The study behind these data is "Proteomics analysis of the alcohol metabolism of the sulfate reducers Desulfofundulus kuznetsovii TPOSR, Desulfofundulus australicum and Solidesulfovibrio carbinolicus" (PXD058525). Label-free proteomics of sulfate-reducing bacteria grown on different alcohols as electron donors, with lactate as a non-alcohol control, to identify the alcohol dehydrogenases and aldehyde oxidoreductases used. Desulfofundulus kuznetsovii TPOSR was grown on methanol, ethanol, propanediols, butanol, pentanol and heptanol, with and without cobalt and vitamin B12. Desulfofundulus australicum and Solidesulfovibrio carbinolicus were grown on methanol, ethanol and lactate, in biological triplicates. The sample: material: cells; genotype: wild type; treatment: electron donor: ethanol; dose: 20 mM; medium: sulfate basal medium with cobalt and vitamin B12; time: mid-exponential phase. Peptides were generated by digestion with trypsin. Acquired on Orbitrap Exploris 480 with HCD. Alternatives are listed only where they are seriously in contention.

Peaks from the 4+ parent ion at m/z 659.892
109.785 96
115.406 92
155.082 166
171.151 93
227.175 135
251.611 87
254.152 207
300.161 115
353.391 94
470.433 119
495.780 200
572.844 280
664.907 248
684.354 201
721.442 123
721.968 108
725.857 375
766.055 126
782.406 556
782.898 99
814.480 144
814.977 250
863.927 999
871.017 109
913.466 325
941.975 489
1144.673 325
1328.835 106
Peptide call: VVEDQLVLLDAIALPEVKTKLMAK
Confidence in the match: 0.90
PTMs: none; Theoretical neutral mass: 2635.5234 Da; Intensity explained: 28%; Cleavages seen: 6 of 23; Protein: Large ribosomal subunit protein uL4 (rplD, A0A4V0YR38); Residues: 118-141; Observed mass: 2635.539 Da; Stretches of unproven order: V1-L6, V7-L8, D10-A11, A13-L14, P15-K24
Annotated peaks:
| m/z | ion |
|---|---|
| 1144.673 | y_10 |
| 572.844 | y_10++ |
| 664.907 | y_12++ |
| 721.442 | y_13++ |
| 814.480 | y_15++ |
| 871.017 | y_16++ |
| 684.354 | b_6 |
| 171.151 | a_2 |
| 814.977 | y_15++ iso1 |